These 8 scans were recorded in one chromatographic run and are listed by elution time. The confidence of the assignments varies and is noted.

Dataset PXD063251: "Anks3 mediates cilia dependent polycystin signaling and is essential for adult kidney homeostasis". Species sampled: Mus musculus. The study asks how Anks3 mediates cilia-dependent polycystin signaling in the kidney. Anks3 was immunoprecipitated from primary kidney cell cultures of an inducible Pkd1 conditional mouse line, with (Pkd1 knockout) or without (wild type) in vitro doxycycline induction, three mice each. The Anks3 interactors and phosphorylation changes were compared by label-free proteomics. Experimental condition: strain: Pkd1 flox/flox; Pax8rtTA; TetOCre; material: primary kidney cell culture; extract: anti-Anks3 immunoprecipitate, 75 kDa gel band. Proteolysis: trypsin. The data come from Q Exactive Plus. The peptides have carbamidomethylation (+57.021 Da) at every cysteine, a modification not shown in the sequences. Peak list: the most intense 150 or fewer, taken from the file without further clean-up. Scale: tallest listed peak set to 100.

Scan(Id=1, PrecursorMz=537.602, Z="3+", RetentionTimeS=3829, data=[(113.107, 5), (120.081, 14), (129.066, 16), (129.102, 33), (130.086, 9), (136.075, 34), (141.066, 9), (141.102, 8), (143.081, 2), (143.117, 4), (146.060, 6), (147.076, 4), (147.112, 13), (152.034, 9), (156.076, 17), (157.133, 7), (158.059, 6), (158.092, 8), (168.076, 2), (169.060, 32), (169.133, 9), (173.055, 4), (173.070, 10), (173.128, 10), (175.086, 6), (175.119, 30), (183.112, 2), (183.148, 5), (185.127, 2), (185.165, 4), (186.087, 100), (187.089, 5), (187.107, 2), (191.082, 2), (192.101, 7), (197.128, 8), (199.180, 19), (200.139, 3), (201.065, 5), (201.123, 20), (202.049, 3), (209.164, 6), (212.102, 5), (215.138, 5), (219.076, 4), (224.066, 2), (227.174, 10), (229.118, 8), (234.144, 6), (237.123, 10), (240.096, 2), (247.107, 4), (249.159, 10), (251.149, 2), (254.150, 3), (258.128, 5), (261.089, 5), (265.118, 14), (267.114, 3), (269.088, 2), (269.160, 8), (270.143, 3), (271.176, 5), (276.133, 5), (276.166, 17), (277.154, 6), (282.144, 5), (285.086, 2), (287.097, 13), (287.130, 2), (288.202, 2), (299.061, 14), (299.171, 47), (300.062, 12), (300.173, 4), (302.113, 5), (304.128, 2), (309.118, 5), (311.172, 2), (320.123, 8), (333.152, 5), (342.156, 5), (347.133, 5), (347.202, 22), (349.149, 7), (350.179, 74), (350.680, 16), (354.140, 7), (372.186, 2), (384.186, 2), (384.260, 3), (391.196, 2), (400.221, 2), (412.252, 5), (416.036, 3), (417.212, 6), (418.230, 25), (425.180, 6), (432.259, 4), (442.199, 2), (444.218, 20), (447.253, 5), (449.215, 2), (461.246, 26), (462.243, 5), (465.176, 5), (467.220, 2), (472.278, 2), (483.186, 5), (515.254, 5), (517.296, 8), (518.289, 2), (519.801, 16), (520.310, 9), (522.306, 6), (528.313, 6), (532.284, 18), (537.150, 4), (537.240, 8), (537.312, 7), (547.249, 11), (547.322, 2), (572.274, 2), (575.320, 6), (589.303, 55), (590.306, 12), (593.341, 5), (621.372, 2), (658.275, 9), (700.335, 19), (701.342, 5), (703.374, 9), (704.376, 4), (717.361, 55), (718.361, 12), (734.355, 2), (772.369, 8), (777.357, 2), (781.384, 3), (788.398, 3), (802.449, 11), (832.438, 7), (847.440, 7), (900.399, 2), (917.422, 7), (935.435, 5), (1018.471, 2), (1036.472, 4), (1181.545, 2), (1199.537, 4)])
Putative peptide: GQIIYTW(diox)QGANATR (good)
Assignments: 129.066 = int. GA | 136.075 = immonium Y | 158.092 = a2 | 168.076 = b2-H2O | 169.060 = b2-NH3 | 175.119 = y1 | 186.087 = b2 | 187.089 = b2 isotope | 199.180 = int. II-CO | 227.174 = int. II | 237.123 = int. YT-CO | 247.107 = int. YT-H2O | 249.159 = int. IY-CO | 258.128 = y5-NH3 2+ | 265.118 = int. YT | 271.176 = a3 | 276.166 = y2 | 277.154 = int. IY | 282.144 = b3-NH3 | 299.171 = b3 | 300.173 = b3 isotope | 302.113 = int. TW(diox)-H2O | 320.123 = int. TW(diox) | 347.133 = int. W(diox)Q | 347.202 = y3 | 350.179 = y7-H2O 2+ | 350.680 = y7-H2O 2+ isotope | 384.260 = a4 | 412.252 = b4 | 444.218 = y4-NH3 | 461.246 = y4 | 465.176 = int. YTW(diox)-H2O | 483.186 = int. YTW(diox) | 515.254 = y5-NH3 | 532.284 = y5 | 547.322 = a5 | 572.274 = y6-NH3 | 575.320 = b5 | 589.303 = y6 | 590.306 = y6 isotope | 700.335 = y7-NH3 | 701.342 = y7-NH3 isotope | 717.361 = y7 | 718.361 = y7 isotope | 917.422 = y8-H2O | 935.435 = y8 | 1018.471 = y9-H2O | 1036.472 = y9 | 1199.537 = y10

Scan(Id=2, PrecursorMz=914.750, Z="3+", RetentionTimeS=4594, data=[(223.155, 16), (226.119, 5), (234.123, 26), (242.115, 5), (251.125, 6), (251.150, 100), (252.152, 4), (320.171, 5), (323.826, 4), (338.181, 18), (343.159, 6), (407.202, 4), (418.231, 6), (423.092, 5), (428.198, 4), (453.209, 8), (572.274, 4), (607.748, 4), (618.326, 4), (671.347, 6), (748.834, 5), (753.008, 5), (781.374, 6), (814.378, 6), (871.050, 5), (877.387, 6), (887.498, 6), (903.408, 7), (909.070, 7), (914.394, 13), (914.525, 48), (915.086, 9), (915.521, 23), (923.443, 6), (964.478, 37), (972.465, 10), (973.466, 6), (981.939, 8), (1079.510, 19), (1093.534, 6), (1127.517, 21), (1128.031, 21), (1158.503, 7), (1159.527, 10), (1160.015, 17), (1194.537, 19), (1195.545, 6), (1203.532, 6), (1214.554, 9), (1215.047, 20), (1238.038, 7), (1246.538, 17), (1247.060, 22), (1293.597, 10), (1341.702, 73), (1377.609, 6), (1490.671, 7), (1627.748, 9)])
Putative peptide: LHSSPQMAAQHNM(ox)VDDGSGGVEIW(kyn)R (speculative)
Assignments: 223.155 = a2 | 226.119 = int. PQ | 251.150 = b2 | 252.152 = b2 isotope | 320.171 = b3-H2O | 338.181 = b3 | 343.159 = int. GGVE | 407.202 = b4-H2O | 428.198 = int. PQMA | 453.209 = b9-H2O 2+ | 781.374 = b7 | 909.070 = precursor-NH3 3+ | 923.443 = b9 | 964.478 = y9 | 1079.510 = y10 | 1127.517 = y21-CH4SO 2+ | 1159.527 = y21 2+ | 1194.537 = y11 | 1195.545 = y11 isotope | 1214.554 = y23-CH4SO 2+ | 1215.047 = y23-CH4SO 2+ isotope | 1238.038 = y23-NH3 2+ | 1246.538 = y23 2+ | 1293.597 = y12 | 1627.748 = y15-CH4SO

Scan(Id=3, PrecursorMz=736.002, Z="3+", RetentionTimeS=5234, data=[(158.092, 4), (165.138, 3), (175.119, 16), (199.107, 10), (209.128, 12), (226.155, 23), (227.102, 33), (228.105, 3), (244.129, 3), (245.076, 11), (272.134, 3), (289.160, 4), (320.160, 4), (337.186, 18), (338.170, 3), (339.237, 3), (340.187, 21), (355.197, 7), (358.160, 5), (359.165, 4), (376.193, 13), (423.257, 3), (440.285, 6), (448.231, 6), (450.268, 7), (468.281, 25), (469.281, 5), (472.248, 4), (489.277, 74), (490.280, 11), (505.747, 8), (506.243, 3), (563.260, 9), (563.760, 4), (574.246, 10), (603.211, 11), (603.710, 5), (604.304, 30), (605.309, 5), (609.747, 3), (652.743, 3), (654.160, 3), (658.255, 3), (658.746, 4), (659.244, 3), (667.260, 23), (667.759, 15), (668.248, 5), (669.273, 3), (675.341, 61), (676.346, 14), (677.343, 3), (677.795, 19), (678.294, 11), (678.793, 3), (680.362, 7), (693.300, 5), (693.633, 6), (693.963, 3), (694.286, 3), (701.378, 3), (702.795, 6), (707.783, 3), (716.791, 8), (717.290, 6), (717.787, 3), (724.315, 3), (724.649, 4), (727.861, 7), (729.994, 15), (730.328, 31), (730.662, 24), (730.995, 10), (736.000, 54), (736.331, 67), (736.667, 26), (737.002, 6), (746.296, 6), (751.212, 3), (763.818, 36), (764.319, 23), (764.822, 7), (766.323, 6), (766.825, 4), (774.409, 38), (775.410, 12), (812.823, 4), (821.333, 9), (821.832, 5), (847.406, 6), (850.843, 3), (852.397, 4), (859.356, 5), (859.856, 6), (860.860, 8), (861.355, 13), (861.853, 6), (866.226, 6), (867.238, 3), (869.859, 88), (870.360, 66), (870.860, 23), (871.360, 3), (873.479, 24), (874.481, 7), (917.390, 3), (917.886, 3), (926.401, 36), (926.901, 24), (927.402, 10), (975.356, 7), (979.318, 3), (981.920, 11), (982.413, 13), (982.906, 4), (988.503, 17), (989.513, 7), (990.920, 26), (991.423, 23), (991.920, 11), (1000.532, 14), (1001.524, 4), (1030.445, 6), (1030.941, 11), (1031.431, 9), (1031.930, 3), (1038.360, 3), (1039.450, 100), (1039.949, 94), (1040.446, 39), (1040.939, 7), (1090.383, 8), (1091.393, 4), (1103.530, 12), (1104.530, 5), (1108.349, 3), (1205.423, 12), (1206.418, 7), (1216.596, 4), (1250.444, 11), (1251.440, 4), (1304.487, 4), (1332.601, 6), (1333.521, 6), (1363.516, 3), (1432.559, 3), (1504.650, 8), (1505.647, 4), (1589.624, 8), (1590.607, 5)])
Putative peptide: KPELPDGDNDDDVVADISNR plus a sodium ion in place of a proton (+21.982 Da), site not determined (good)
Assignments: 158.092 = y1-NH3 | 175.119 = y1 | 199.107 = int. PE-CO | 209.128 = b2-NH3 | 226.155 = b2 | 227.102 = int. PE | 228.105 = int. PE isotope | 272.134 = y2-NH3 | 289.160 = y2 | 337.186 = b3-H2O | 340.187 = int. PEL | 355.197 = b3 | 376.193 = y3 | 440.285 = a4 | 450.268 = b4-H2O | 468.281 = b4 | 469.281 = b4 isotope | 472.248 = y4-NH3 | 489.277 = y4 | 490.280 = y4 isotope | 563.260 = y10 2+ | 563.760 = y10 2+ isotope | 604.304 = y5 | 605.309 = y5 isotope | 609.747 = b11 2+ | 658.255 = b12-H2O 2+ | 658.746 = b12-NH3 2+ | 659.244 = b12-NH3 2+ isotope | 667.260 = b12 2+ | 667.759 = b12 2+ isotope | 675.341 = y6 | 676.346 = y6 isotope | 677.343 = y6 2nd isotope | 677.795 = y12 2+ | 678.294 = y12 2+ isotope | 678.793 = y12 2+ 2nd isotope | 680.362 = b6 | 693.300 = y19 3+ | 693.633 = y19 3+ isotope | 693.963 = y19 3+ 2nd isotope | 707.783 = b13-H2O 2+ | 716.791 = b13 2+ | 717.290 = b13 2+ isotope | 717.787 = b13 2+ 2nd isotope | 729.994 = precursor-H2O 3+ | 730.328 = precursor-NH3 3+ | 730.662 = precursor-NH3 3+ isotope | 730.995 = precursor-NH3 3+ 2nd isotope | 736.000 = precursor 3+ | 736.331 = precursor 3+ isotope | 736.667 = precursor 3+ 2nd isotope | 737.002 = precursor 3+ 3rd isotope | 763.818 = y14 2+ | 764.319 = y14 2+ isotope | 764.822 = y14 2+ 2nd isotope | 766.323 = b14 2+ | 766.825 = b14 2+ isotope | 774.409 = y7 | 775.410 = y7 isotope | 812.823 = y15-NH3 2+ | 821.333 = y15 2+ | 821.832 = y15 2+ isotope | 850.843 = b16-NH3 2+ | 859.356 = b16 2+ | 859.856 = b16 2+ isotope | 860.860 = y16-H2O 2+ | 861.355 = y16-H2O 2+ isotope | 861.853 = y16-H2O 2+ 2nd isotope | 869.859 = y16 2+ | 870.360 = y16 2+ isotope | 870.860 = y16 2+ 2nd isotope | 871.360 = y16 2+ 3rd isotope | 873.479 = y8 | 874.481 = y8 isotope | 917.390 = y17-H2O 2+ | 917.886 = y17-H2O 2+ isotope | 926.401 = y17 2+ | 926.901 = y17 2+ isotope | 927.402 = y17 2+ 2nd isotope | 981.920 = y18-H2O 2+ | 988.503 = y9 | 989.513 = y9 isotope | 990.920 = y18 2+ | 991.423 = y18 2+ isotope | 991.920 = y18 2+ 2nd isotope | 1030.445 = y19-H2O 2+ | 1030.941 = y19-NH3 2+ | 1039.450 = y19 2+ | 1039.949 = y19 2+ isotope | 1040.446 = y19 2+ 2nd isotope | 1040.939 = y19 2+ 3rd isotope | 1333.521 = b12

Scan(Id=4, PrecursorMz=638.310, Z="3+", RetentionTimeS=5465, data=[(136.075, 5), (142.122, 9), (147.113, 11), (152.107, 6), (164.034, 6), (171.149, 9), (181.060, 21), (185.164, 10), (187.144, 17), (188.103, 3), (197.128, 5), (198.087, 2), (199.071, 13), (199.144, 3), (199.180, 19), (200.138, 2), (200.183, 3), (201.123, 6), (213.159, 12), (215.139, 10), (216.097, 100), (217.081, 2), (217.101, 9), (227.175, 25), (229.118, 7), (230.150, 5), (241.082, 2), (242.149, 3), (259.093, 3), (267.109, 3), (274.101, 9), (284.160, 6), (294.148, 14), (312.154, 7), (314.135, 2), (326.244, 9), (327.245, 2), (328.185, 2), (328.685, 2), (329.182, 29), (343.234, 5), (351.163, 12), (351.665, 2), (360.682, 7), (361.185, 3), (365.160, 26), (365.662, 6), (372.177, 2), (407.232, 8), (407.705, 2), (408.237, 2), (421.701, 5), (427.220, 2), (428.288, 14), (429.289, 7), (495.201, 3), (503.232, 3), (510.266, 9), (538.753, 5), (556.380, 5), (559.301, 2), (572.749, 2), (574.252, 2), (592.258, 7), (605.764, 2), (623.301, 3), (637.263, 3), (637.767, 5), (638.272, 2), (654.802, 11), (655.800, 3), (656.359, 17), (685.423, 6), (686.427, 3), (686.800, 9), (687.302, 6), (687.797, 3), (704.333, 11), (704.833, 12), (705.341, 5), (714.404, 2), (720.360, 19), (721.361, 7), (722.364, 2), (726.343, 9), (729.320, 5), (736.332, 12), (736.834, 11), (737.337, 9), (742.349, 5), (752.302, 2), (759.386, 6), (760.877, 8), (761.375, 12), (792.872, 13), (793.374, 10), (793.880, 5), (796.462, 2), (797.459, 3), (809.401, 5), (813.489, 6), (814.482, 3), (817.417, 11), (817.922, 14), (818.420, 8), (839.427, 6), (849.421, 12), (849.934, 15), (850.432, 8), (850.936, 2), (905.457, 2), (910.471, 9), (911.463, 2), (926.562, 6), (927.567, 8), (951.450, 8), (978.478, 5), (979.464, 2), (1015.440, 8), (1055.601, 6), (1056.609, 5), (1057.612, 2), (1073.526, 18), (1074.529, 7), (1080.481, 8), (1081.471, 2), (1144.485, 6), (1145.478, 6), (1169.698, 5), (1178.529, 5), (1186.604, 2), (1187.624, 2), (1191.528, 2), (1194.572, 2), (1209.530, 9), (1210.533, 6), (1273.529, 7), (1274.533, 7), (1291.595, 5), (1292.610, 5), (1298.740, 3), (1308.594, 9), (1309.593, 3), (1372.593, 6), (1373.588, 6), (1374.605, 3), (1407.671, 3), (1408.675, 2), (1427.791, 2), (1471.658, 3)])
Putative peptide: SQLIVVEEGSEPSELM(ox)K with a sodium ion in place of a proton (+21.982 Da) (unlocalised) (good)
Assignments: 147.113 = y1 | 188.103 = a2 | 198.087 = b2-H2O | 199.071 = b2-NH3 | 216.097 = b2 | 217.101 = b2 isotope | 230.150 = y2-CH4SO | 274.101 = int. GSE | 294.148 = y2 | 312.154 = y5 2+ | 314.135 = int. SEP | 326.244 = int. LIV | 327.245 = int. LIV isotope | 328.185 = int. VVE | 328.685 = y6-CH4SO 2+ | 329.182 = b3 | 343.234 = y3-CH4SO | 360.682 = y6 2+ | 361.185 = y6 2+ isotope | 407.232 = y3 | 408.237 = y3 isotope | 427.220 = int. PSEL | 572.749 = y10 2+ | 574.252 = int. PSELM(ox) | 623.301 = y5 | 654.802 = y12-CH4SO 2+ | 656.359 = y6-CH4SO | 686.800 = y12 2+ | 687.302 = y12 2+ isotope | 704.333 = y13-CH4SO 2+ | 704.833 = y13-CH4SO 2+ isotope | 705.341 = y13-CH4SO 2+ 2nd isotope | 720.360 = y6 | 721.361 = y6 isotope | 722.364 = y6 2nd isotope | 736.332 = y13 2+ | 736.834 = y13 2+ isotope | 737.337 = y13 2+ 2nd isotope | 760.877 = y14-CH4SO 2+ | 761.375 = y14-CH4SO 2+ isotope | 792.872 = y14 2+ | 793.374 = y14 2+ isotope | 793.880 = y14 2+ 2nd isotope | 817.417 = y15-CH4SO 2+ | 817.922 = y15-CH4SO 2+ isotope | 818.420 = y15-CH4SO 2+ 2nd isotope | 849.421 = y15 2+ | 1080.481 = y10-CH4SO | 1144.485 = y10 | 1209.530 = y11-CH4SO | 1210.533 = y11-CH4SO isotope | 1273.529 = y11 | 1274.533 = y11 isotope | 1308.594 = y12-CH4SO | 1309.593 = y12-CH4SO isotope | 1372.593 = y12 | 1373.588 = y12 isotope | 1471.658 = y13

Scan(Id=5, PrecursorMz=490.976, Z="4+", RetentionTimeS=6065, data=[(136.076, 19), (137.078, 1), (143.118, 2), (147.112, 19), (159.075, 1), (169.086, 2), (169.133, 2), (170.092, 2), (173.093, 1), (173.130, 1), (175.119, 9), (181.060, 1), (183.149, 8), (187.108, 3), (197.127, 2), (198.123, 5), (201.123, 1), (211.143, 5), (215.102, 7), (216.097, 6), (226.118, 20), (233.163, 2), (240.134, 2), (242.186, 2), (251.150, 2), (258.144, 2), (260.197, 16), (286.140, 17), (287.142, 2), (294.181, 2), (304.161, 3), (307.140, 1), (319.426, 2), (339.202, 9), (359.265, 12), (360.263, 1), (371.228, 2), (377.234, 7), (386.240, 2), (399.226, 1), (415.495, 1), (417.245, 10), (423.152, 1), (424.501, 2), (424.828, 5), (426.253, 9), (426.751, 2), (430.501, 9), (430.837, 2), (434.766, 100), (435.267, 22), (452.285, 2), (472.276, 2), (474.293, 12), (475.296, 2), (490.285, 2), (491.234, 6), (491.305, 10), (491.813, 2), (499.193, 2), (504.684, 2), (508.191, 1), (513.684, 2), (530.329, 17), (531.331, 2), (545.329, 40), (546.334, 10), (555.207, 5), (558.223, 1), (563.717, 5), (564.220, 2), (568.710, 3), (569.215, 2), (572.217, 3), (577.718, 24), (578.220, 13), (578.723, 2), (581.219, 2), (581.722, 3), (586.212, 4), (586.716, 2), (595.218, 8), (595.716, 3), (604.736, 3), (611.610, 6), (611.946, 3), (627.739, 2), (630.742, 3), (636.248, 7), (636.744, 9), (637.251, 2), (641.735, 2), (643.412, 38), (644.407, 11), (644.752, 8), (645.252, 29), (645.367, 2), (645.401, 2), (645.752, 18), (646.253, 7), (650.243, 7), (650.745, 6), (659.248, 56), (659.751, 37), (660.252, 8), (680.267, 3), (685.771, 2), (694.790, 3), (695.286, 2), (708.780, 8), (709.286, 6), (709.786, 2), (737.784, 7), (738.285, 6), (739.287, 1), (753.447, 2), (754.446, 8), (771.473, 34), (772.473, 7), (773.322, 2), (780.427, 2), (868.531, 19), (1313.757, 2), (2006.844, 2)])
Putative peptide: GASQEEEKGAEYVADVLK and a calcium ion in place of two protons (+37.947 Da), position not fixed by the fragments (good)
Assignments: 136.076 = immonium Y | 137.078 = immonium Y isotope | 147.112 = y1 | 216.097 = b3 | 242.186 = y2-H2O | 260.197 = y2 | 286.140 = int. VAD | 287.142 = int. VAD isotope | 359.265 = y3 | 399.226 = int. ADVL | 474.293 = y4 | 475.296 = y4 isotope | 504.684 = b10-NH3 2+ | 545.329 = y5 | 546.334 = y5 isotope | 568.710 = b11-H2O 2+ | 569.215 = b11-H2O 2+ isotope | 577.718 = b11 2+ | 578.220 = b11 2+ isotope | 578.723 = b11 2+ 2nd isotope | 611.610 = y16 3+ | 611.946 = y16 3+ isotope | 650.243 = b12-H2O 2+ | 650.745 = b12-H2O 2+ isotope | 659.248 = b12 2+ | 659.751 = b12 2+ isotope | 660.252 = b12 2+ 2nd isotope | 708.780 = b13 2+ | 709.286 = b13 2+ isotope | 709.786 = b13 2+ 2nd isotope

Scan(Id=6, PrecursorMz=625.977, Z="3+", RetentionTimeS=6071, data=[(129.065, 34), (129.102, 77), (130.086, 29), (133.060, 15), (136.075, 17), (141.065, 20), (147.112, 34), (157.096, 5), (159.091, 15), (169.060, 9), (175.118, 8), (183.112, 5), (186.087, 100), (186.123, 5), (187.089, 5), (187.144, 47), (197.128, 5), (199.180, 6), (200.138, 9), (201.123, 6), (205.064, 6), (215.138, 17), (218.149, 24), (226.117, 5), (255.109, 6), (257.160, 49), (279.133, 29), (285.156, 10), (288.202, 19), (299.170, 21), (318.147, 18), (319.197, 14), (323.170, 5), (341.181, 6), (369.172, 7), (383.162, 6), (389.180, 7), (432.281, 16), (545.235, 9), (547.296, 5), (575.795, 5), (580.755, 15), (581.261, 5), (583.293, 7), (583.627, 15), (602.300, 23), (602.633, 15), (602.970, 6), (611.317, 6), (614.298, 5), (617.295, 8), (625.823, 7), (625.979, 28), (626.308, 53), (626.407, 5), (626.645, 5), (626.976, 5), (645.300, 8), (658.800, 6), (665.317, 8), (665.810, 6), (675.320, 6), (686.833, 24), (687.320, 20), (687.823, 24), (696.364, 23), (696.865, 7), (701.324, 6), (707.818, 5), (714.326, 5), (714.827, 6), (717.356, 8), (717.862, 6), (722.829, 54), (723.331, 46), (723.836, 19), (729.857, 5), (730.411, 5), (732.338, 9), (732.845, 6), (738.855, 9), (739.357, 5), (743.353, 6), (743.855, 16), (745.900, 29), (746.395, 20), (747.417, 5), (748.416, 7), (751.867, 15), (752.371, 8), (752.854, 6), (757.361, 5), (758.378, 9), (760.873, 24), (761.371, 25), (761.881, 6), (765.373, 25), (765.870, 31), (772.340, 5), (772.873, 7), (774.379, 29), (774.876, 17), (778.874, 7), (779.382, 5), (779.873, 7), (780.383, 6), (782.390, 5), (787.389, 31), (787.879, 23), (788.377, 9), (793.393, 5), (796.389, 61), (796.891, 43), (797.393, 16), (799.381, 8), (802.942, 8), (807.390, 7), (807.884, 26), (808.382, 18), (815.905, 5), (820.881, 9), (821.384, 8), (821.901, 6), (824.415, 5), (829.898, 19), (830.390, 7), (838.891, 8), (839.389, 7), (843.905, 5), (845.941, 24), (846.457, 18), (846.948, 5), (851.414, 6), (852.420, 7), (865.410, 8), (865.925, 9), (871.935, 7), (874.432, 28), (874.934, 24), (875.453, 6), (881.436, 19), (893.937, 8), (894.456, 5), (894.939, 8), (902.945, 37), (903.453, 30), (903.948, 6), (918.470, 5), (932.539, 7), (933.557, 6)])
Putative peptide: AGGVASGLNHVLTNDLTAK, carrying a calcium ion in place of two protons (+37.947 Da) at an undetermined site (good)
Assignments: 129.065 = b2 | 129.102 = y1-H2O | 130.086 = y1-NH3 | 147.112 = y1 | 186.087 = b3 | 187.089 = b3 isotope | 200.138 = y2-H2O | 201.123 = y2-NH3 | 218.149 = y2 | 257.160 = a4 | 285.156 = b4 | 319.197 = y3 | 432.281 = y4 | 583.293 = y17 3+ | 602.300 = y18 3+ | 602.633 = y18 3+ isotope | 602.970 = y18 3+ 2nd isotope | 625.979 = precursor 3+ | 626.308 = precursor 3+ isotope | 626.645 = precursor 3+ 2nd isotope | 626.976 = precursor 3+ 3rd isotope | 717.356 = y13 2+ | 717.862 = y13 2+ isotope | 722.829 = b15 2+ | 723.331 = b15 2+ isotope | 723.836 = b15 2+ 2nd isotope | 751.867 = y14-H2O 2+ | 752.371 = y14-H2O 2+ isotope | 760.873 = y14 2+ | 761.371 = y14 2+ isotope | 787.389 = y15-H2O 2+ | 787.879 = y15-NH3 2+ | 788.377 = y15-NH3 2+ isotope | 796.389 = y15 2+ | 796.891 = y15 2+ isotope | 797.393 = y15 2+ 2nd isotope | 820.881 = b17-H2O 2+ | 821.384 = b17-H2O 2+ isotope | 829.898 = b17 2+ | 865.410 = b18 2+ | 865.925 = y17-NH3 2+ | 874.432 = y17 2+ | 874.934 = y17 2+ isotope | 893.937 = y18-H2O 2+ | 902.945 = y18 2+ | 903.453 = y18 2+ isotope | 903.948 = y18 2+ 2nd isotope

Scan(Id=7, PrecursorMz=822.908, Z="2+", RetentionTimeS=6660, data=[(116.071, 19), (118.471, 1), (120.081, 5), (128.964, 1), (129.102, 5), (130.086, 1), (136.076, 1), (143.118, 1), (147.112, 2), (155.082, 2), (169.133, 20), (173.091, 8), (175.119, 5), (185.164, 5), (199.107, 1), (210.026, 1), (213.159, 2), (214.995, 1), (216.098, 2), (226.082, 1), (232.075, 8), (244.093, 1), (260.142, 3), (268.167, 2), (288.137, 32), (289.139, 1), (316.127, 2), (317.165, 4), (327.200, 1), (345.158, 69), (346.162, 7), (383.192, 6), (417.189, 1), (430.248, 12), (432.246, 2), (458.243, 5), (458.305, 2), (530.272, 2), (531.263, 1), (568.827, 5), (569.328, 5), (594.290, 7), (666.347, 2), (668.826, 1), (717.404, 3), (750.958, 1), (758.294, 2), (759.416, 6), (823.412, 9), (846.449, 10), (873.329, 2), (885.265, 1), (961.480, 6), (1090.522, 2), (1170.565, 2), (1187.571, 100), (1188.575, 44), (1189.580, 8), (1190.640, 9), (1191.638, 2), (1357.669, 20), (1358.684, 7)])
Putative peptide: (carb)-IMGIPEDEQMGLLR (good)
Assignments: 129.102 = a1 | 175.119 = y1 | 260.142 = a2 | 268.167 = int. GIP | 288.137 = b2 | 289.139 = b2 isotope | 317.165 = a3 | 345.158 = b3 | 346.162 = b3 isotope | 430.248 = a4 | 458.243 = b4 | 458.305 = y4 | 594.290 = y10 2+ | 717.404 = y6 | 846.449 = y7 | 961.480 = y8 | 1090.522 = y9 | 1187.571 = y10 | 1188.575 = y10 isotope | 1189.580 = y10 2nd isotope | 1357.669 = y12 | 1358.684 = y12 isotope

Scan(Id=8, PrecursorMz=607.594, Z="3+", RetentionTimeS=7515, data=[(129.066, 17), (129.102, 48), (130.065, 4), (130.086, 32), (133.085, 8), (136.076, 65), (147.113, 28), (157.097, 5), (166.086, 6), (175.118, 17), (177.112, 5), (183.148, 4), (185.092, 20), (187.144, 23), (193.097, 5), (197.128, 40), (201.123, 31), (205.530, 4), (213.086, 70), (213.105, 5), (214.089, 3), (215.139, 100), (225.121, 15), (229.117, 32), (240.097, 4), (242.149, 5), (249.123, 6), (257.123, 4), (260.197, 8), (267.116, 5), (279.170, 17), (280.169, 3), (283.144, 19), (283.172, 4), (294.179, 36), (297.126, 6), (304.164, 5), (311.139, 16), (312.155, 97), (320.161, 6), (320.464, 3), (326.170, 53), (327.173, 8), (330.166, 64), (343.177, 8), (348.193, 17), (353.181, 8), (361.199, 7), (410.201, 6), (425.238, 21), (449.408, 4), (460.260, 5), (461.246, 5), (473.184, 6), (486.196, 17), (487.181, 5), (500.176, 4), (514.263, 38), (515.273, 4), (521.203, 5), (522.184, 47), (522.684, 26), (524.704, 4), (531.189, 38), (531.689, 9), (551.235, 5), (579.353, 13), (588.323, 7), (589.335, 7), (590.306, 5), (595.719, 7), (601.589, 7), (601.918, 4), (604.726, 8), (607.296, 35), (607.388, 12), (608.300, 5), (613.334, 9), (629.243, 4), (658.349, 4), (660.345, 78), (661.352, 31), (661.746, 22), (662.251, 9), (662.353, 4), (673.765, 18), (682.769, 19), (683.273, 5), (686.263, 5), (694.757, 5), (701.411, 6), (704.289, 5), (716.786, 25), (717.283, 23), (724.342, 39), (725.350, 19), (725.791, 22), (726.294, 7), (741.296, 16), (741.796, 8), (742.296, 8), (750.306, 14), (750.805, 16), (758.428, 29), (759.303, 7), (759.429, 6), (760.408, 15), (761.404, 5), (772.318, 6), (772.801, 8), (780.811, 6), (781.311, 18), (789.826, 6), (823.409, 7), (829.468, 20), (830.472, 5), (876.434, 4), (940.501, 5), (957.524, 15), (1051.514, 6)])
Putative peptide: ELQGYESTDFVGYFK, carrying a calcium ion in place of two protons (+37.947 Da) at an undetermined site (good)
Assignments: 129.102 = y1-H2O | 130.086 = y1-NH3 | 136.076 = immonium Y | 147.113 = y1 | 215.139 = a2 | 225.121 = b2-H2O | 249.123 = y4-NH3 2+ | 294.179 = y2 | 304.164 = int. FVG | 320.161 = int. VGY | 353.181 = b3-H2O | 410.201 = b4-H2O | 514.263 = y4 | 551.235 = y9 2+ | 601.589 = precursor-H2O 3+ | 601.918 = precursor-H2O 3+ isotope | 613.334 = y5 | 716.786 = y12-H2O 2+ | 717.283 = y12-H2O 2+ isotope | 725.791 = y12 2+ | 726.294 = y12 2+ isotope | 760.408 = y6 | 780.811 = y13-H2O 2+ | 781.311 = y13-NH3 2+ | 789.826 = y13 2+